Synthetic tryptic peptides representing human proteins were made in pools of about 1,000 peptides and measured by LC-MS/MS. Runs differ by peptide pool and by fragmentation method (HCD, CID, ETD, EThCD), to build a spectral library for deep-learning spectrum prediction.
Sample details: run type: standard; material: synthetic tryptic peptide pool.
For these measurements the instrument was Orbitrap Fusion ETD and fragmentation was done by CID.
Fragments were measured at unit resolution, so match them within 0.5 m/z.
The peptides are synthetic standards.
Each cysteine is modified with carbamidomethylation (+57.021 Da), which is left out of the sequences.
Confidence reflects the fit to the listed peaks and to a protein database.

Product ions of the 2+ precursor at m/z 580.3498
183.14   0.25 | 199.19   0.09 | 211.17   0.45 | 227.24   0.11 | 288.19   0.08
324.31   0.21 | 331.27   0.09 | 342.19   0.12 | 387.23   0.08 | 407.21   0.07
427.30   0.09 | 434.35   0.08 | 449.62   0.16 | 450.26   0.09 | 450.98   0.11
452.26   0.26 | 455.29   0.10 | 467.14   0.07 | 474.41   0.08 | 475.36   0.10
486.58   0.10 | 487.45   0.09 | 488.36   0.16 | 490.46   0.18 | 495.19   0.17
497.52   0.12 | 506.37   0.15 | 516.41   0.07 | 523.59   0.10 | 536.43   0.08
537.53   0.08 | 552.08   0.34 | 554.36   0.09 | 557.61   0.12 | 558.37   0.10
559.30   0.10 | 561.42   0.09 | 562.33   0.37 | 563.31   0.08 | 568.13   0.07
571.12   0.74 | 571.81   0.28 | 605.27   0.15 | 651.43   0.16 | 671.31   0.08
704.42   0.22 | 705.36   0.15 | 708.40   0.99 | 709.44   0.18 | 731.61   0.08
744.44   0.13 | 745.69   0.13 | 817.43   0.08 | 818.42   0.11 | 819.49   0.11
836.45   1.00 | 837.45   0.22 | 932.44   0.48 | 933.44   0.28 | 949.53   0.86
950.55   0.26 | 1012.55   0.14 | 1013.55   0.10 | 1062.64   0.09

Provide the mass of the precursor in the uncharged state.
1158.685 Da = 2 × (m/z − 1.00728).

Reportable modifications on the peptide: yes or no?
No modifications to list.

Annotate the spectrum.
- y7, 836.45
- y6, 708.40
- y8, 949.53
- parent-H2O++, 571.12
- b2, 211.17
- b4, 452.26
- y8 iso1, 950.55
- a2, 183.14
- y7 iso1, 837.45
- b3, 324.31
- y6 iso1, 709.44
- y4, 488.36
- y5, 651.43
- y7-H2O, 818.42
- y8++, 475.36
- y9, 1062.64
- y2, 288.19
- y3, 387.23
- b4-H2O, 434.35

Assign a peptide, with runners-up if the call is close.
PLIQGYTVLR
Assignment confidence: 0.99
Lower-ranked matches: n/a

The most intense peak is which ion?
m/z 836.45 = y7; the last 7 residues (QGYTVLR), charge 1+.

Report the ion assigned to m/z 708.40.
The identity of the m/z 708.40 peak is y6: the last 6 residues (GYTVLR), charge 1+.

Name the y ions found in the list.
y2, y3, y4, y5, y6, y7, y8 and y9.

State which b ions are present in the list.
b2, b3 and b4.